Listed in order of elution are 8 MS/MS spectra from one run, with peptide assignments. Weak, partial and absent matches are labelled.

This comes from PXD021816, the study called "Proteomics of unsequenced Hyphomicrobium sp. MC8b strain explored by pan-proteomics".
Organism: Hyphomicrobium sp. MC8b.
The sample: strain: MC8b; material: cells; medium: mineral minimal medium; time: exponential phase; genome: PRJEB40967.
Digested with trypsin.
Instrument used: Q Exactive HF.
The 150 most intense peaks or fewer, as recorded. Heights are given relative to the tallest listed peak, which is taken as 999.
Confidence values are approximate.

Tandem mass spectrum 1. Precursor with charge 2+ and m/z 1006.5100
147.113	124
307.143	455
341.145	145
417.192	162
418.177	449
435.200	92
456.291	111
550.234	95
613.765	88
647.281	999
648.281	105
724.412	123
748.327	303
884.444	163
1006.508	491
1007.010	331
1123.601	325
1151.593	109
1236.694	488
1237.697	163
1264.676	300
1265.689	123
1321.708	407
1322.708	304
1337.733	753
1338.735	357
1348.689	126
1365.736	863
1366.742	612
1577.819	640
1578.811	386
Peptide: SRLVGPNC(+57.02)PGLLTPDQC(+57.02)K, tentative / SRLVGPNC(+57.02)PGILTPDQC(+57.02)K, tentative
Measured neutral mass: 2011.005 Da
Marked peaks for the leading candidate:
147.113	y1
307.143	y2
341.145	internal PDQ
417.192	y3-H2O
418.177	y3-NH3
435.200	y3
456.291	b4
550.234	y4
647.281	y5
648.281	y5 isotope
724.412	b7
748.327	y6
884.444	b8
1006.508	parent++
1007.010	parent++ isotope
1123.601	a11
1151.593	b11
1236.694	a12
1237.697	a12 isotope
1264.676	b12
1265.689	b12 isotope
1337.733	a13
1338.735	a13 isotope
1348.689	b13-NH3
1365.736	b13
1366.742	b13 isotope
1577.819	b15
1578.811	b15 isotope

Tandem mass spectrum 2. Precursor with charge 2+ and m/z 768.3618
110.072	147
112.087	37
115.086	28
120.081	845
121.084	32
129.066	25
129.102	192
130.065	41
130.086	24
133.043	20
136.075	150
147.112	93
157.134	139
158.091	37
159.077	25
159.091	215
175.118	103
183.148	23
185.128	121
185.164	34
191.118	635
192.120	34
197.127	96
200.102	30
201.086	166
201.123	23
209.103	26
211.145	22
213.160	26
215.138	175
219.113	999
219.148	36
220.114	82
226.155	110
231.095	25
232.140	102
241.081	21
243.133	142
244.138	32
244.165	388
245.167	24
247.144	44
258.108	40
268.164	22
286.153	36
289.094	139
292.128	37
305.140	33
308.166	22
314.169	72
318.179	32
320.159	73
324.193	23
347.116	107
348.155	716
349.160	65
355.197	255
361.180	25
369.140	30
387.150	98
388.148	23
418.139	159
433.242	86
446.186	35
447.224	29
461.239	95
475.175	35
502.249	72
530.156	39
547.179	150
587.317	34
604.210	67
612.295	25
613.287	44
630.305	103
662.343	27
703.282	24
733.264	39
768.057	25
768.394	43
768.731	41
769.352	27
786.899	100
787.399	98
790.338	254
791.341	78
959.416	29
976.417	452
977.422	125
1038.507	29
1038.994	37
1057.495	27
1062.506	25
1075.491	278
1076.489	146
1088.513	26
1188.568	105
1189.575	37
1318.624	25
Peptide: FAEIVWC(+57.02)QEEPK, confident
Modified residues: carbamidomethylation on C7
Measured neutral mass: 1534.709 Da
Marked peaks:
120.081	immonium F
121.084	immonium F isotope
129.102	y1-H2O
130.086	y1-NH3
133.043	immonium C(cam)
147.112	y1
159.091	immonium W
185.164	internal IV-CO
191.118	a2
192.120	a2 isotope
201.086	internal AE
213.160	internal IV
215.138	internal EI-CO
219.113	b2
220.114	b2 isotope
226.155	y2-H2O
243.133	internal EI
244.138	internal EI isotope
244.165	y2
245.167	y2 isotope
258.108	internal QE
286.153	internal VW
289.094	internal C(+57.02)Q
314.169	internal AEI
320.159	a3
347.116	internal WC(+57.02)
348.155	b3
349.160	b3 isotope
355.197	y3-H2O
369.140	internal QEE-H2O
387.150	internal QEE
418.139	internal C(+57.02)QE
433.242	a4
446.186	internal VWC(+57.02)
461.239	b4
475.175	internal WC(+57.02)Q
502.249	y4
547.179	internal C(+57.02)QEE
612.295	y5-H2O
613.287	y5-NH3
630.305	y5
790.338	y6
791.341	y6 isotope
976.417	y7
977.422	y7 isotope
1075.491	y8
1076.489	y8 isotope
1188.568	y9
1189.575	y9 isotope

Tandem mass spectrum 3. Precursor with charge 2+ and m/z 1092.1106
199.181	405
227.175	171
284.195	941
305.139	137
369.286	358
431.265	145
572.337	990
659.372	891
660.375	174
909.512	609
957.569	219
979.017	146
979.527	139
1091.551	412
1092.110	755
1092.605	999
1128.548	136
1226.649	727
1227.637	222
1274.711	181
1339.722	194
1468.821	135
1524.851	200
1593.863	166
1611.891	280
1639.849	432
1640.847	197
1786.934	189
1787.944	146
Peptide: ILGLFGDKITTDHISPAGSIK, fairly confident
Modified residues: none
Measured neutral mass: 2182.207 Da
Marked peaks:
199.181	a2
227.175	b2
284.195	b3
431.265	internal LGLF
572.337	y6
659.372	y7
660.375	y7 isotope
909.512	y9
957.569	b9
979.017	y19++
979.527	y19++ isotope
1092.110	parent++
1092.605	parent++ isotope
1226.649	y12
1274.711	b12
1339.722	y13
1524.851	b14
1593.863	b15-H2O
1611.891	b15
1639.849	y16
1640.847	y16 isotope
1786.934	y17
1787.944	y17 isotope

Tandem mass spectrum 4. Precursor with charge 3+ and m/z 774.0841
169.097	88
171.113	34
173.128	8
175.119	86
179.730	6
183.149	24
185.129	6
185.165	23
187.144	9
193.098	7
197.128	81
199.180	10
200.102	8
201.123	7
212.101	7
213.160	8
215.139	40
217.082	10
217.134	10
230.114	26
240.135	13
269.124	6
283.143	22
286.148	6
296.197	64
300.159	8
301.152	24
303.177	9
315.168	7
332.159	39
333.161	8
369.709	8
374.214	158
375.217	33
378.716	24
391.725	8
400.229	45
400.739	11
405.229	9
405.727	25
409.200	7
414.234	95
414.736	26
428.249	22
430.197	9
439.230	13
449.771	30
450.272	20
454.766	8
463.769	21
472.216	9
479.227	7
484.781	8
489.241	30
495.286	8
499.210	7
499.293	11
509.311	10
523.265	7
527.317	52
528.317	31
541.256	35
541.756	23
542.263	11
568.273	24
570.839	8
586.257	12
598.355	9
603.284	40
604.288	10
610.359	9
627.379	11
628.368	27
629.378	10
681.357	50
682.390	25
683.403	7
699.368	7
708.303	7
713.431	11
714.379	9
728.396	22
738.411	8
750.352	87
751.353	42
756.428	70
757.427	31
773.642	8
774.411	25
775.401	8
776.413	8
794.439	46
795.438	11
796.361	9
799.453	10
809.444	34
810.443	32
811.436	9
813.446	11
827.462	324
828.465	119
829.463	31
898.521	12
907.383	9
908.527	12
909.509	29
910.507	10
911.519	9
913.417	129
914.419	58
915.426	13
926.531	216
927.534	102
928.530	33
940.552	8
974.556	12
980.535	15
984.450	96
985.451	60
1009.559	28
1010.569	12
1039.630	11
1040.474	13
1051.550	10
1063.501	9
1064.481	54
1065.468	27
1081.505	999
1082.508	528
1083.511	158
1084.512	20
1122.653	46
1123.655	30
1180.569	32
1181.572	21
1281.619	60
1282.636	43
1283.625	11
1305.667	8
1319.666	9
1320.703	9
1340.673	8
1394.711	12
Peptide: LGEKVTQAVITVPAYFNDAQR, confident
Modified residues: none
Measured neutral mass: 2319.230 Da
Marked peaks:
169.097	internal PA
171.113	b2
173.128	internal VT-CO
175.119	y1
185.165	internal VI-CO
187.144	internal IT-CO
197.128	internal VP
200.102	internal QA
201.123	internal VT
212.101	internal TQ-H2O
213.160	internal VI
215.139	internal IT
230.114	internal TQ
286.148	y2-NH3
300.159	b3
301.152	internal TQA
303.177	y2
315.168	internal GEK
332.159	internal PAY
333.161	internal PAY isotope
369.709	b7-H2O++
374.214	y3
375.217	y3 isotope
378.716	b7++
405.229	b8-H2O++
414.234	b8++
414.736	b8++ isotope
428.249	b4
454.766	b9-H2O++
463.769	b9++
472.216	y4-NH3
479.227	internal PAYF
489.241	y4
509.311	b5-H2O
527.317	b5
528.317	b5 isotope
541.256	y9++
541.756	y9++ isotope
570.839	b11++
586.257	y5-NH3
603.284	y5
604.288	y5 isotope
610.359	b6-H2O
628.368	b6
708.303	internal PAYFND
738.411	b7-H2O
750.352	y6
751.353	y6 isotope
756.428	b7
757.427	b7 isotope
809.444	b8-H2O
810.443	b8-H2O isotope
827.462	b8
828.465	b8 isotope
829.463	b8 2nd isotope
908.527	b9-H2O
909.509	b9-NH3
910.507	b9-NH3 isotope
913.417	y7
914.419	y7 isotope
915.426	y7 2nd isotope
926.531	b9
927.534	b9 isotope
928.530	b9 2nd isotope
984.450	y8
985.451	y8 isotope
1063.501	y9-H2O
1064.481	y9-NH3
1081.505	y9
1082.508	y9 isotope
1083.511	y9 2nd isotope
1084.512	y9 3rd isotope
1122.653	b11-H2O
1123.655	b11-H2O isotope
1180.569	y10
1181.572	y10 isotope
1281.619	y11
1394.711	y12

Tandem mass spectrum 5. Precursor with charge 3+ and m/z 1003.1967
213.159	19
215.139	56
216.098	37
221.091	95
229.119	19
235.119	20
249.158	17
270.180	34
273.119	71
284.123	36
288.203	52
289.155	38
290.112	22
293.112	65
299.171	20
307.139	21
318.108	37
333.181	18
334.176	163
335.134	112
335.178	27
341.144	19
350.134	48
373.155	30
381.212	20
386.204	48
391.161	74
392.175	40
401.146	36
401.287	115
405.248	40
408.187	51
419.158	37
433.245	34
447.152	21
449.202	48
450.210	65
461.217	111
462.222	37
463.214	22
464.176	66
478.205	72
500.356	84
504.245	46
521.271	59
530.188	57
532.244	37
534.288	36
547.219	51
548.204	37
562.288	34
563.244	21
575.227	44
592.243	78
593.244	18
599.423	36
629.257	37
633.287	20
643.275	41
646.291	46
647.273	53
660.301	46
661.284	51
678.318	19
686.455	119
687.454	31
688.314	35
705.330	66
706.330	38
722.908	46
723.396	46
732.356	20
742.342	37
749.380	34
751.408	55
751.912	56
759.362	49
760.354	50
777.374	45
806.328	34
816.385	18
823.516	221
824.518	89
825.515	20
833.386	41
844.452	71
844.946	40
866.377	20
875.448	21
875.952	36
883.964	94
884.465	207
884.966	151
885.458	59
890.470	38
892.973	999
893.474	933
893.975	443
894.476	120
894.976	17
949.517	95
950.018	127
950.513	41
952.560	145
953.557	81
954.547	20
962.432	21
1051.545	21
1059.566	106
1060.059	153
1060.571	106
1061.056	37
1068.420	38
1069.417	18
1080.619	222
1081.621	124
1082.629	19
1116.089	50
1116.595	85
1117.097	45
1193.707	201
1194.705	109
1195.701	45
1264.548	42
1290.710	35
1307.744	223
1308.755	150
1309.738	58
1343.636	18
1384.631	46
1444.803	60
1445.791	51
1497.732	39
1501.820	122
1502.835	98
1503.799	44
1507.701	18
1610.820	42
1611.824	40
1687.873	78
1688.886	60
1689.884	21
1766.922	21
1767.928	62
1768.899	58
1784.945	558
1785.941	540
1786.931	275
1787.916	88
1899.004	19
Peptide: LTNGYEVIGYIPGEGHNLQEHSVVLIR, confident
Modified residues: none
Measured neutral mass: 3006.568 Da
Marked peaks:
213.159	internal VI
215.139	b2
216.098	internal TN
221.091	internal GY
229.119	internal EV
270.180	internal VIG
273.119	internal TNG
284.123	internal PGE
288.203	y2
293.112	internal YE
334.176	internal IGY
335.134	internal NGY
335.178	internal IGY isotope
341.144	internal PGEG
350.134	internal GYE
386.204	b4
401.287	y3
433.245	internal VIGY
449.202	internal GYEV
464.176	internal NGYE
478.205	internal PGEGH
500.356	y4
532.244	b5-NH3
599.423	y5
660.301	b6-H2O
661.284	b6-NH3
678.318	b6
686.455	y6
687.454	y6 isotope
722.908	y12++
749.380	a7
751.408	y13++
751.912	y13++ isotope
759.362	b7-H2O
760.354	b7-NH3
777.374	b7
823.516	y7
824.518	y7 isotope
825.515	y7 2nd isotope
844.452	y15++
844.946	y15++ isotope
883.964	y16-H2O++
884.465	y16-NH3++
884.966	y16-NH3++ isotope
890.470	b8
892.973	y16++
893.474	y16++ isotope
893.975	y16++ 2nd isotope
894.476	y16++ 3rd isotope
949.517	y17++
950.018	y17++ isotope
950.513	y17++ 2nd isotope
952.560	y8
953.557	y8 isotope
1059.566	y19++
1060.059	y19++ isotope
1080.619	y9
1081.621	y9 isotope
1082.629	y9 2nd isotope
1116.089	y20++
1116.595	y20++ isotope
1117.097	y20++ 2nd isotope
1193.707	y10
1194.705	y10 isotope
1195.701	y10 2nd isotope
1290.710	y11-NH3
1307.744	y11
1308.755	y11 isotope
1444.803	y12
1501.820	y13
1502.835	y13 isotope
1687.873	y15
1688.886	y15 isotope
1689.884	y15 2nd isotope
1766.922	y16-H2O
1767.928	y16-NH3
1784.945	y16
1785.941	y16 isotope
1786.931	y16 2nd isotope

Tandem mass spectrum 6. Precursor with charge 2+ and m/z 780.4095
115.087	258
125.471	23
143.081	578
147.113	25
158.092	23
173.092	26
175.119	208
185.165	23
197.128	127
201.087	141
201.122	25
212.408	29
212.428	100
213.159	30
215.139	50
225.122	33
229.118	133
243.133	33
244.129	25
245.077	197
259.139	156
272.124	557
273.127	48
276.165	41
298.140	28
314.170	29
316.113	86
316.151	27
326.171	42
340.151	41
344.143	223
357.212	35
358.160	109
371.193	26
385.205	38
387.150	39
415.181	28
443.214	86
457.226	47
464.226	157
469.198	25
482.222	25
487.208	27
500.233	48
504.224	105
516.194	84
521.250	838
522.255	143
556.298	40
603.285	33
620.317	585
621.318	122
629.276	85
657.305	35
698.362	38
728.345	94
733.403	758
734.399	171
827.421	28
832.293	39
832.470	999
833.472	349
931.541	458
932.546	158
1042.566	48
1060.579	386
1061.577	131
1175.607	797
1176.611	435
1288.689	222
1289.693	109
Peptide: AAEIDEVVLVGGMTR, confident
Modified residues: none
Measured neutral mass: 1558.804 Da
Marked peaks:
115.087	a2
143.081	b2
158.092	y1-NH3
173.092	internal AE-CO
175.119	y1
185.165	internal VL-CO
201.087	internal AE
201.122	internal ID-CO
213.159	internal VL
215.139	internal EI-CO
225.122	internal EI-H2O
229.118	internal ID
243.133	internal EI
244.129	a3
245.077	internal DE
259.139	y2-NH3
272.124	b3
273.127	b3 isotope
276.165	y2
314.170	internal AEI
340.151	internal EID-H2O
344.143	internal DEV
357.212	a4
358.160	internal EID
385.205	b4
443.214	internal DEVV
457.226	internal IDEV
464.226	y4
482.222	b5-H2O
500.233	b5
504.224	y5-NH3
521.250	y5
522.255	y5 isotope
603.285	y6-NH3
620.317	y6
621.318	y6 isotope
629.276	b6
728.345	b7
733.403	y7
827.421	b8
832.470	y8
833.472	y8 isotope
931.541	y9
932.546	y9 isotope
1042.566	y10-H2O
1060.579	y10
1061.577	y10 isotope
1175.607	y11
1176.611	y11 isotope
1288.689	y12
1289.693	y12 isotope

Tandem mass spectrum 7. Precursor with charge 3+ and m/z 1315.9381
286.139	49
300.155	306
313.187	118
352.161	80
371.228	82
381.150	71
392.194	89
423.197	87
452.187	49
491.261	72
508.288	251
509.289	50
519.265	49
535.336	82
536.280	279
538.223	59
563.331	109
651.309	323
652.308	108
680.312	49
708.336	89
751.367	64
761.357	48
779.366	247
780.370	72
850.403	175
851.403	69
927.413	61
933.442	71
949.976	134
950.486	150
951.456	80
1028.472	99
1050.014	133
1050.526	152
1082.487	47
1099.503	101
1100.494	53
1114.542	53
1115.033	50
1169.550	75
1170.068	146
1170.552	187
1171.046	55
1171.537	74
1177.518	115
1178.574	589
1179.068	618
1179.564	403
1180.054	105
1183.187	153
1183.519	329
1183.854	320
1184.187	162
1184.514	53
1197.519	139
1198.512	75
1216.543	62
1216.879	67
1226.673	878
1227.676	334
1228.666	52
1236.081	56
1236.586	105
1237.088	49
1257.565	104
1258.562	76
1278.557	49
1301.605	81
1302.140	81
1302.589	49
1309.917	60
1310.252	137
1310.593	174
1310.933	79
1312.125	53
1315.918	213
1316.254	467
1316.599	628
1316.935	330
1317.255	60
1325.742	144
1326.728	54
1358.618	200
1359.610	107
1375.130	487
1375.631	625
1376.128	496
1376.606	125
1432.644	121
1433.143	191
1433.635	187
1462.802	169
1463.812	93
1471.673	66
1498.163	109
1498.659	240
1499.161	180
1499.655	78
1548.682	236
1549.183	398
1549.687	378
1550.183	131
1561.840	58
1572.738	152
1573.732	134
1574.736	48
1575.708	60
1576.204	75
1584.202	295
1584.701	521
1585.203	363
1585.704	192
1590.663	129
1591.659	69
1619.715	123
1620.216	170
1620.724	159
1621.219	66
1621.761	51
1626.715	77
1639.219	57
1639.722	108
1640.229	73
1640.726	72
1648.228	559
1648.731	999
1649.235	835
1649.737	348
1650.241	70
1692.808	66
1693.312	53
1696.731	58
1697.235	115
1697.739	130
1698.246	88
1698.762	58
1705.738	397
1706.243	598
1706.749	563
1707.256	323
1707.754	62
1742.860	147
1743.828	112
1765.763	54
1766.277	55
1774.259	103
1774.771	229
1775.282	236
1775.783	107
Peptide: IGEVHDGAATMDFMDQEAERGITITSAATTC(+57.02)FWTGR, confident
Modified residues: carbamidomethylation on C31
Measured neutral mass: 3944.792 Da
Marked peaks:
286.139	internal GEV
300.155	b3
352.161	internal VHD
381.150	internal HDGA
423.197	internal GEVH
508.288	a5
509.289	a5 isotope
519.265	y4
536.280	b5
651.309	b6
652.308	b6 isotope
708.336	b7
751.367	a8
761.357	b8-H2O
779.366	b8
780.370	b8 isotope
850.403	b9
851.403	b9 isotope
927.413	y7
933.442	b10-H2O
949.976	y17++
950.486	y17++ isotope
951.456	b10
1028.472	y8
1050.014	y19++
1082.487	b11
1099.503	y9
1114.542	y20++
1169.550	y21-H2O++
1170.068	y21-NH3++
1170.552	y10
1178.574	y21++
1179.068	y21++ isotope
1179.564	y21++ 2nd isotope
1197.519	b12
1198.512	b12 isotope
1236.081	y22++
1236.586	y22++ isotope
1237.088	y22++ 2nd isotope
1257.565	y11
1258.562	y11 isotope
1301.605	y23++
1309.917	parent-H2O+++
1310.252	parent-H2O+++ isotope
1310.593	parent-H2O+++ 2nd isotope
1310.933	parent-H2O+++ 3rd isotope
1358.618	y12
1359.610	y12 isotope
1375.130	y24++
1375.631	y24++ isotope
1376.128	y24++ 2nd isotope
1432.644	y25++
1433.143	y25++ isotope
1433.635	y25++ 2nd isotope
1471.673	y13
1498.163	y26++
1498.659	y26++ isotope
1499.161	y26++ 2nd isotope
1499.655	y26++ 3rd isotope
1548.682	y27++
1549.183	y27++ isotope
1549.687	y27++ 2nd isotope
1550.183	y27++ 3rd isotope
1572.738	y14
1573.732	y14 isotope
1574.736	y14 2nd isotope
1575.708	y28-NH3++
1576.204	y28-NH3++ isotope
1584.202	y28++
1584.701	y28++ isotope
1585.203	y28++ 2nd isotope
1585.704	y28++ 3rd isotope
1590.663	b15
1591.659	b15 isotope
1619.715	y29++
1620.216	y29++ isotope
1620.724	y29++ 2nd isotope
1621.219	y29++ 3rd isotope
1639.219	y30-H2O++
1639.722	y30-H2O++ isotope
1640.229	y30-H2O++ 2nd isotope
1640.726	y30-H2O++ 3rd isotope
1648.228	y30++
1648.731	y30++ isotope
1649.235	y30++ 2nd isotope
1649.737	y30++ 3rd isotope
1696.731	y31-H2O++
1697.235	y31-H2O++ isotope
1697.739	y31-H2O++ 2nd isotope
1698.246	y31-H2O++ 3rd isotope
1705.738	y31++
1706.243	y31++ isotope
1706.749	y31++ 2nd isotope
1707.256	y31++ 3rd isotope
1742.860	y16
1765.763	y32-NH3++
1766.277	y32-NH3++ isotope
1774.259	y32++
1774.771	y32++ isotope
1775.282	y32++ 2nd isotope
1775.783	y32++ 3rd isotope

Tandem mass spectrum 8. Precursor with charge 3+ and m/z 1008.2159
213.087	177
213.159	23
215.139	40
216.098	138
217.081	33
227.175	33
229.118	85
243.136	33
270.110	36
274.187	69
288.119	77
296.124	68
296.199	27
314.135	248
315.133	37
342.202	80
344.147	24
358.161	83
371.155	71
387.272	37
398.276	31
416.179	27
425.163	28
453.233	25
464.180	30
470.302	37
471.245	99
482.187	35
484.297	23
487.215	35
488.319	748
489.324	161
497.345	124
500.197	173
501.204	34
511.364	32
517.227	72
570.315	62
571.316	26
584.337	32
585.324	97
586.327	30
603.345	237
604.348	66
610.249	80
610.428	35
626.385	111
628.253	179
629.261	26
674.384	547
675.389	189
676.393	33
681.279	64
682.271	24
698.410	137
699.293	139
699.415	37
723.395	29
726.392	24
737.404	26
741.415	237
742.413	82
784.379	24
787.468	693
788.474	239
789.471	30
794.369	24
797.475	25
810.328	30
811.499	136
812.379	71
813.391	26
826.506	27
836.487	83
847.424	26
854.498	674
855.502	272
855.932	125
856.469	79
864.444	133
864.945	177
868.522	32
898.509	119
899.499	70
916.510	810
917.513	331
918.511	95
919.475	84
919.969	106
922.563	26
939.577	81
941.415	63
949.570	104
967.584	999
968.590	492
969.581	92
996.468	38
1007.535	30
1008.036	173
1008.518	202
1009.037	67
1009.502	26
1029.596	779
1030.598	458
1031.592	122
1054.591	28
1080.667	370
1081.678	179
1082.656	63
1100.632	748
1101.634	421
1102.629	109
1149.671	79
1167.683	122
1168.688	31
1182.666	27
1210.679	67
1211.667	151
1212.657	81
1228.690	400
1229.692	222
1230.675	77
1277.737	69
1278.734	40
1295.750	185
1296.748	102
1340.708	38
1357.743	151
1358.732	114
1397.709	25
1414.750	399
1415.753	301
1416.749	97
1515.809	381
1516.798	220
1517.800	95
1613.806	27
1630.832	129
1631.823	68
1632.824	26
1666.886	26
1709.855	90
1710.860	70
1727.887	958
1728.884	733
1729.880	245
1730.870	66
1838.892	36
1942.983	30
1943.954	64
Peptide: LGVKVEDLLISQPDTGEQALEIADTLVR, confident
Modified residues: none
Measured neutral mass: 3021.626 Da
Marked peaks:
213.087	internal PD
213.159	internal LV
215.139	internal TL
216.098	internal SQ
217.081	internal DT
227.175	internal LL
229.118	internal VE
243.136	internal LE
270.110	internal TGE-H2O
274.187	y2
288.119	internal TGE
296.124	internal PDT-H2O
314.135	internal PDT
315.133	internal GEQ
342.202	internal DLL
344.147	internal VED
358.161	internal EDL
371.155	internal PDTG
387.272	y3
398.276	b4
416.179	internal TGEQ
471.245	internal EDLL
484.297	b9++
488.319	y4
489.324	y4 isotope
497.345	b5
500.197	internal PDTGE
501.204	internal PDTGE isotope
603.345	y5
604.348	y5 isotope
626.385	b6
674.384	y6
675.389	y6 isotope
676.393	y6 2nd isotope
741.415	b7
742.413	b7 isotope
787.468	y7
788.474	y7 isotope
789.471	y7 2nd isotope
826.506	a8
836.487	b8-H2O
854.498	b8
855.502	b8 isotope
855.932	y16-NH3++
864.444	y16++
864.945	y16++ isotope
916.510	y8
917.513	y8 isotope
918.511	y8 2nd isotope
919.475	y17-H2O++
919.969	y17-NH3++
949.570	b9-H2O
967.584	b9
968.590	b9 isotope
1029.596	y9
1030.598	y9 isotope
1080.667	b10
1081.678	b10 isotope
1100.632	y10
1101.634	y10 isotope
1102.629	y10 2nd isotope
1210.679	y11-H2O
1211.667	y11-NH3
1228.690	y11
1229.692	y11 isotope
1277.737	b12-H2O
1278.734	b12-H2O isotope
1295.750	b12
1296.748	b12 isotope
1340.708	y12-NH3
1357.743	y12
1414.750	y13
1415.753	y13 isotope
1416.749	y13 2nd isotope
1515.809	y14
1613.806	y15-NH3
1630.832	y15
1631.823	y15 isotope
1632.824	y15 2nd isotope
1727.887	y16
1728.884	y16 isotope
1729.880	y16 2nd isotope
1730.870	y16 3rd isotope
1942.983	y18